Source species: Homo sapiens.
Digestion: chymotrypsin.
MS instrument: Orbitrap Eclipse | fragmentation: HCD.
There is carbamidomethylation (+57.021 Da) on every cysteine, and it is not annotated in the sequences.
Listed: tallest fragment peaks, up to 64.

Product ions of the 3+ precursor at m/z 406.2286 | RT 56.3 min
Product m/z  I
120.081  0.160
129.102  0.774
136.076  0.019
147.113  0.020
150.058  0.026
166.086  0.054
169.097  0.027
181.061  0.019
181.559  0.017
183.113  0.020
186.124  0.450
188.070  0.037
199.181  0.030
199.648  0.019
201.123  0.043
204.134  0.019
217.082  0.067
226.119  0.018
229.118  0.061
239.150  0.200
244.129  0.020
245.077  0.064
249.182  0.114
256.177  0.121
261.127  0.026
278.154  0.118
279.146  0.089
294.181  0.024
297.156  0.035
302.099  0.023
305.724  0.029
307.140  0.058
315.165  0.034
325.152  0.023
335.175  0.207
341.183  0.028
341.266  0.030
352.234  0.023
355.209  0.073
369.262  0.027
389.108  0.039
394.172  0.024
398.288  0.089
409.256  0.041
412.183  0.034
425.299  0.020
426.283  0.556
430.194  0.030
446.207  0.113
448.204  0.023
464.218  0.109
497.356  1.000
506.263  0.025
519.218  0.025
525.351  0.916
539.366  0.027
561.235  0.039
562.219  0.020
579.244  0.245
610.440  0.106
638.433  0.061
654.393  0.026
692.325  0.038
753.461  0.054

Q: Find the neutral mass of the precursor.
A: 1215.664 Da, obtained as 3 × (m/z − 1.00728).

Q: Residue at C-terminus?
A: Methionine, i.e. M.

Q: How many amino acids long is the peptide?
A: Number of residues: 11.

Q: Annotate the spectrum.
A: 150.058 is y1, 278.154 is y2, 335.175 is y3, 464.218 is y4, 579.244 is y5, 692.325 is y6, 256.177 is b2, 369.262 is b3, 426.283 is b4, 525.351 is b5, 638.433 is b6, 753.461 is b7, 261.127 is y2-NH3, 446.207 is y4-H2O, 561.235 is y5-H2O, 562.219 is y5-NH3, 239.150 is b2-NH3, 120.081 is b2-NH3++, 352.234 is b3-NH3, 409.256 is b4-NH3, 341.266 is a3, 398.288 is a4, 497.356 is a5, 610.440 is a6, 186.124 is internal GK, 201.123 is internal LD-CO, 217.082 is internal DE-CO, 229.118 is internal LD, 245.077 is internal DE, 297.156 is internal EGK-H2O, 302.099 is internal DEG, 315.165 is internal EGK, 430.194 is internal DEGK

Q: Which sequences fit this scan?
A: VRIGVLDEGKM
Certainty: 0.99

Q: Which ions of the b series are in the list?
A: b2, b3, b4, b5, b6 and b7.

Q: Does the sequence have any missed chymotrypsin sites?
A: 1 missed, following L6.

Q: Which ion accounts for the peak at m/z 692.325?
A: Peak at m/z 692.325, assigned y6: the last 6 residues (LDEGKM), charge 1+.

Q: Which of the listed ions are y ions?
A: y1, y2, y3, y4, y5 and y6.